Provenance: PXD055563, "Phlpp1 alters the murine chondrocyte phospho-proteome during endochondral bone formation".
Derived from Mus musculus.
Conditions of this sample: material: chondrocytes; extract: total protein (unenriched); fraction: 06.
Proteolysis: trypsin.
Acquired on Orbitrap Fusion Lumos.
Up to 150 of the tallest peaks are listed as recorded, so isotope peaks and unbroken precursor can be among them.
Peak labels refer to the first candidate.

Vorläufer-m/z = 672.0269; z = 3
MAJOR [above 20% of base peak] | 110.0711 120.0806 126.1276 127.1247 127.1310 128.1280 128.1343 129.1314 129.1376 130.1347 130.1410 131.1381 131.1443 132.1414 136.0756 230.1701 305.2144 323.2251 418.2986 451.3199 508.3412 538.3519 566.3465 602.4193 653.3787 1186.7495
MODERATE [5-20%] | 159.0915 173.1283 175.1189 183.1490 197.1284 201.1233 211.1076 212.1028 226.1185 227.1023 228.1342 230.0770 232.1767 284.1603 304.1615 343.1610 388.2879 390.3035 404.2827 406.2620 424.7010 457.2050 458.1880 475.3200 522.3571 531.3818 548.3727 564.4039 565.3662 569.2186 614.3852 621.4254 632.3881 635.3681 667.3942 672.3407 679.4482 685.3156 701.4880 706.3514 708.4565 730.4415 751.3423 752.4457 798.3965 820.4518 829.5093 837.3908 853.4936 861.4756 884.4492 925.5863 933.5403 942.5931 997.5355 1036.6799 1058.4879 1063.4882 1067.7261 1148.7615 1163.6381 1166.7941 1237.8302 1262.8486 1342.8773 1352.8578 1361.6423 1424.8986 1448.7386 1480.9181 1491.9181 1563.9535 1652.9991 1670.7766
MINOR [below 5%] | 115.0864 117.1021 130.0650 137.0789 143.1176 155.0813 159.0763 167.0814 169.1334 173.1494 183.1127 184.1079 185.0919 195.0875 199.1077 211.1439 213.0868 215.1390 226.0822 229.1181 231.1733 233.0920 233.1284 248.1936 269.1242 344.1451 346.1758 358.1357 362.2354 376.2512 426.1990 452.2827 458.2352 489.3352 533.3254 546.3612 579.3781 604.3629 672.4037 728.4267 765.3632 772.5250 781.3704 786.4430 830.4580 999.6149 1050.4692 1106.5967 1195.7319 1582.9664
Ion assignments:
tag reporter: 126.1276
tag reporter: 127.1247
tag reporter: 127.1310
tag reporter: 128.1280
tag reporter: 128.1343
tag reporter: 129.1314
tag reporter: 129.1376
tag reporter: 130.1347
tag reporter: 130.1410
tag reporter: 131.1381
tag reporter: 131.1443
tag reporter: 132.1414
Imm-Y: 136.0756
Imm-Y 13C: 137.0789
b2-NH3: 211.1076
b2: 228.1342
cleaved tag: 305.2144
internal NDI: 343.1610
internal DID: 344.1451
internal QND: 358.1357
y1: 451.3199
b4: 457.2050
internal NDID: 458.1880
y2: 538.3519
y3-H2O: 635.3681
y3: 653.3787
b6: 685.3156
y4: 752.4457
b7-NH3: 781.3704
b7: 798.3965
y5: 853.4936
Peptide: VQNDIDIYSLTVDSK[+304.2071], 99%
Precursor mass error: -0.1 ppm
Protein's organism: Bos taurus
Precursor neutral mass: 2013.059 Da
Residues the ladder does not order: V1-Q2, N3-D4, I5-D6, Y8-L10